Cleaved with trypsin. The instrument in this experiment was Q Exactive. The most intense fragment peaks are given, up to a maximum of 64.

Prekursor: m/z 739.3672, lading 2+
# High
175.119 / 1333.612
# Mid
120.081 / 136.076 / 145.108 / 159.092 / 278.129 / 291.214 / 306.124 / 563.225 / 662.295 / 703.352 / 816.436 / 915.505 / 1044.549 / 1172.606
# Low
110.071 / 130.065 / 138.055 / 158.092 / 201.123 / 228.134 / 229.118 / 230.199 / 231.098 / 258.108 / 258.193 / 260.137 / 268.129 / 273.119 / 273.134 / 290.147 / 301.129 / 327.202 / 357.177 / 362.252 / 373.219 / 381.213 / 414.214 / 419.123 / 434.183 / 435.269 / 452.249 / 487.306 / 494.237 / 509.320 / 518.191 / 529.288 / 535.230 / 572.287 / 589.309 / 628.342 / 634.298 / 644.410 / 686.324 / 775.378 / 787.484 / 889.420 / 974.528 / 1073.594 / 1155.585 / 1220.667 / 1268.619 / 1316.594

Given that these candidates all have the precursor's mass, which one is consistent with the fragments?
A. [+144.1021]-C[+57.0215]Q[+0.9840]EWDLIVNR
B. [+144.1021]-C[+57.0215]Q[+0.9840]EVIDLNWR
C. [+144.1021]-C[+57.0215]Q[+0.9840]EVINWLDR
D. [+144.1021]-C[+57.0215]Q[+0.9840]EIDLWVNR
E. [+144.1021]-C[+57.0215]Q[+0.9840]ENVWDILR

C
The matched b and y ions number 5 for A, 9 for B, 12 for C, 5 for D and 5 for E.

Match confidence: very strong, 99%
Ions assigned: 175.119: y1; 563.225: b3; 662.295: b4; 145.108: whole tag; 159.092: W immonium; 816.436: y6; 915.505: y7; 1044.549: y8; 703.352: y5; 889.420: b6; 158.092: y1-NH3; 589.309: y4; 775.378: b5; 434.183: b2; 414.214: int(INW); 273.119: y2-NH3; 301.129: int(NW); 535.230: a3; 201.123: int(EV-CO); 1155.585: y9-H2O; 290.147: y2; 572.287: y4-NH3; 686.324: y5-NH3; 228.134: int(IN); 634.298: a4; 327.202: int(VIN); 273.134: int(NW-CO); 229.118: int(EV)